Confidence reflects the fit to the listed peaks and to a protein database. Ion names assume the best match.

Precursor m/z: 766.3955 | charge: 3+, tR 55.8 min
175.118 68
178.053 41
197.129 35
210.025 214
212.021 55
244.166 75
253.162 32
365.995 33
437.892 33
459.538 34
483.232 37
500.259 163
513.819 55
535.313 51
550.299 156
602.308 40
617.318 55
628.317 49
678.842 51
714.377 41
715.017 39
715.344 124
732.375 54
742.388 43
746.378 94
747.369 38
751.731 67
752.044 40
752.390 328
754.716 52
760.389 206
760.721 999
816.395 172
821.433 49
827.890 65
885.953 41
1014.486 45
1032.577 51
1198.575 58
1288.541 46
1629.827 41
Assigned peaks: 175.118 y_1; 550.299 y_9^2; 678.842 y_11^2; 821.433 y_13^2; 885.953 y_14^2; 1014.486 y_16^2; 1198.575 b_9; 253.162 b_2-NH3; 760.389 prec-H2O^3; 760.721 prec-NH3^3
Rank 1: LRQEEREQEQRQALEQAR (90%)
Mods: none
Molecular formula: C92H157N35O34
Calculated monoisotopic mass: 2296.1632 Da

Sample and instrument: Organisms in this study: Homo sapiens and Mus musculus. Digestion of the proteins employed trypsin. These spectra were measured on Q Exactive.